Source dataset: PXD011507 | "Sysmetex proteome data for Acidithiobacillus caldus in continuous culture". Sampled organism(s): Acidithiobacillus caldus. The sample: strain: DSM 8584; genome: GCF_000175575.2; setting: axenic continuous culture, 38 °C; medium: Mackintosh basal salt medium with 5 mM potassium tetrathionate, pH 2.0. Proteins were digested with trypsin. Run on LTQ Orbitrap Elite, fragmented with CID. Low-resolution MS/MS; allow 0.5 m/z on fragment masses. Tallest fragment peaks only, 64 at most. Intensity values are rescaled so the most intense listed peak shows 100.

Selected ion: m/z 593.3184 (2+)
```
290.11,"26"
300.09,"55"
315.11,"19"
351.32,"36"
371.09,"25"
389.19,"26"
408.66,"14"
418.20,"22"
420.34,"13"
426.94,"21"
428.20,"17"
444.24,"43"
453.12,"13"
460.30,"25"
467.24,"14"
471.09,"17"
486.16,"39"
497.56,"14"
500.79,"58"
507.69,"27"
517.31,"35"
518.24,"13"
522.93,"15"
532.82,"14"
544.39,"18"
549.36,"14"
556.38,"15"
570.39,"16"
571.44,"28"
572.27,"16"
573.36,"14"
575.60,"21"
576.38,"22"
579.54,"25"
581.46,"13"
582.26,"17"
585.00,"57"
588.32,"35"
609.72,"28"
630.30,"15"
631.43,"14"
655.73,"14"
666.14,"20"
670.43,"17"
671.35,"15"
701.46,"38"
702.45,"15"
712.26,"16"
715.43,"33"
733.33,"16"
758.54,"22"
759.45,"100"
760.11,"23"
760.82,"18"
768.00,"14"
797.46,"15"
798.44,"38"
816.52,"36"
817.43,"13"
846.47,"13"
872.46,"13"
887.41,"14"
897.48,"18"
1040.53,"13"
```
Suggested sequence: [+43.0058]-EAALQQLVDR [80%]
Precursor neutral mass: 1184.622 Da
Interpreted peaks: [(290.11, "y2+ +DR"), (389.19, "y3+ +V"), (630.30, "y5+ +QL"), (758.54, "y6+ +Q"), (315.11, "b3+ +[+43.0058]-EAA"), (428.20, "b4+ +L"), (556.38, "b5+ +Q"), (797.46, "b7+ +QL")]